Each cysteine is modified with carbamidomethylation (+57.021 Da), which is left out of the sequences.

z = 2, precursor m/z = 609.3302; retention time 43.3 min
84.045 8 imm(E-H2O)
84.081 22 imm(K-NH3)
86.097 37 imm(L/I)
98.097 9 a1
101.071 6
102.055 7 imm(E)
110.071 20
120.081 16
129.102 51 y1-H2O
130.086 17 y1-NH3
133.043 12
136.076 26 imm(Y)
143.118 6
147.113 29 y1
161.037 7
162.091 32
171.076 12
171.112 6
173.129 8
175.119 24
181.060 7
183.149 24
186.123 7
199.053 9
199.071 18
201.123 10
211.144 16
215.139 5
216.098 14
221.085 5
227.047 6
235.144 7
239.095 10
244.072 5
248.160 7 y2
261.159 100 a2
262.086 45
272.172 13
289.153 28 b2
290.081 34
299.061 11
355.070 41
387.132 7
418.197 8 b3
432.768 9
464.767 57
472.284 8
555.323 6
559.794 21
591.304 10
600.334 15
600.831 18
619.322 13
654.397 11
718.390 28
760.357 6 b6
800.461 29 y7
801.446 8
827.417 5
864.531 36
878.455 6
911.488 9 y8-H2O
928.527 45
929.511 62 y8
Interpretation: (+26.02)-VYEGERPLTK (30%) / anything else (70%)
Neutral mass: 1216.646 Da

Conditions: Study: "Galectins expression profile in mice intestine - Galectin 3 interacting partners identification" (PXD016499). The biological source of the sample is Mus musculus. The sample: strain: C57BL/6; material: jejunum enterocytes. The protease here was trypsin. Fragmentation method: HCD.